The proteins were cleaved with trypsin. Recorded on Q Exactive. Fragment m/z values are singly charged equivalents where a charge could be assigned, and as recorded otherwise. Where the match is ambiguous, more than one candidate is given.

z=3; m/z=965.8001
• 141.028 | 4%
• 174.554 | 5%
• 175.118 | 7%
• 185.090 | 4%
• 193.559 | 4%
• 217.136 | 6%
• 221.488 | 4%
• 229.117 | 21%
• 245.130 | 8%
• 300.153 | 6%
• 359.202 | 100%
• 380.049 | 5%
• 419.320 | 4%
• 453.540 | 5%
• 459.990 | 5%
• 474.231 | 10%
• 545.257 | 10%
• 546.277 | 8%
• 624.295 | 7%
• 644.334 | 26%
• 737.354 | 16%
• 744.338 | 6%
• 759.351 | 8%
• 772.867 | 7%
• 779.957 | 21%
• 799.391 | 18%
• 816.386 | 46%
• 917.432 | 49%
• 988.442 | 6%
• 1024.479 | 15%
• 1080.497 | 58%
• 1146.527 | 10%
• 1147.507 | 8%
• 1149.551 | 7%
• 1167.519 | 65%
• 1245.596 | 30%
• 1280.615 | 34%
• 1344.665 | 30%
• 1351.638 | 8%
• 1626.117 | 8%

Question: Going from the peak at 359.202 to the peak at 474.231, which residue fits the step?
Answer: The residue mass of aspartate (D) is 115.027, which matches the gap of 115.029.

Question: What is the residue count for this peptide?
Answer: Length: 30 residues.

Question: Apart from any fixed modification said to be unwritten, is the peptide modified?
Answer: The answer is no.

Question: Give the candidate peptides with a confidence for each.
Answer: MLLGMEAAGSAGGVVEAAISYTGDVADPSR
Posterior probability: 0.99

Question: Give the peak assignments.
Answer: 175.118 y1 +R; 359.202 y3 +PS; 474.231 y4 +D; 545.257 y5 +A; 644.334 y6 +V; 759.351 y7 +D; 816.386 y8 +G; 917.432 y9 +T; 1080.497 y10 +Y; 1167.519 y11 +S; 1280.615 y12 +I; 1351.638 y13 +A; 245.130 b2 +ML; 546.277 b5 +LGM; 1146.527 b13; 1245.596 b14 +V; 1344.665 b15 +V; 799.391 b8-H2O; 217.136 a2; 185.090 int(PS); 229.117 int(VE); 300.153 int(VEA)

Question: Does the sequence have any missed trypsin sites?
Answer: The peptide contains none.

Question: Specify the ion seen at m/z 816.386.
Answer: The peak at m/z 816.386 belongs to y8, i.e. the last 8 residues (GDVADPSR), charge 1+.

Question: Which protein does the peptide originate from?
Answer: Pyruvate carboxylase, mitochondrial (PC, P11498), residues 686 to 715.

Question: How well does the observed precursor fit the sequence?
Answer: By calculation the m/z is 965.8003, which means an error of -0.2 ppm.